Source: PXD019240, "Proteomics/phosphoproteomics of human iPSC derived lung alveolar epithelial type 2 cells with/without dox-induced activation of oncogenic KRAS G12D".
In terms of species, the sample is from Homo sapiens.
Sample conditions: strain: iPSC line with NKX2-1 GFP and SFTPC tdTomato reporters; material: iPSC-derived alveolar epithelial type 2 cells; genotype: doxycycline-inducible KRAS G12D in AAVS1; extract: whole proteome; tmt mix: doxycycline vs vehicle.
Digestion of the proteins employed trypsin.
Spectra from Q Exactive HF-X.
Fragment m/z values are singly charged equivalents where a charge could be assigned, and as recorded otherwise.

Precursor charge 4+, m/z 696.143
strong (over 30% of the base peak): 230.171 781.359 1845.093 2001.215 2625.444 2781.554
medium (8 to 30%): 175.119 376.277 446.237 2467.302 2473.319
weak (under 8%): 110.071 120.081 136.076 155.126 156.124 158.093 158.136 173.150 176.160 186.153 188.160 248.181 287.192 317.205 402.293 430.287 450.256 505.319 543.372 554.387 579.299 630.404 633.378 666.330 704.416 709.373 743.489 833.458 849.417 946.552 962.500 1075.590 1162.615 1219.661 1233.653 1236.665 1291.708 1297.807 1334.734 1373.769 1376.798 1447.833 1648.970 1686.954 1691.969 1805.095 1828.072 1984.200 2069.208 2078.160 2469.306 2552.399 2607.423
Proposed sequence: [+229.1629]-GYESDPVK[+229.1629]AWK[+229.1629]EAQEK[+229.1629] [0.99]
Mods: a TMT 6/10/11-plex tag on the N-terminus, a TMT 6/10/11-plex tag on K8, a TMT 6/10/11-plex tag on K11 and a TMT 6/10/11-plex tag on K16; Elemental formula: C115[13C]16H205N25[15N]4O36; Calculated monoisotopic mass: 2780.5520 Da; Share of listed intensity explained: 58%; Source protein: DNA topoisomerase 2-beta (TOP2B, Q02880); Residues: 1102-1117; Taxon: Homo sapiens; Observed mass: 2780.543 Da; Stretches of unproven order: P6-V7, W10-K11
Marked peaks: precursor (2781.554), y11 (2001.215), cleaved tag (230.171), b5 (781.359), y1 (376.277), imm Y (136.076), y9 (1805.095), y8 (1447.833), y5 (833.458), b3 (579.299), y4 (704.416), y7 (1376.798), b1 (287.192), b4 (666.330), y2 (505.319), b8 (1334.734), b2 (450.256), b12 (2078.160), y3 (633.378), y11-17 (1984.200), PVK[+229.1629] internal (554.387)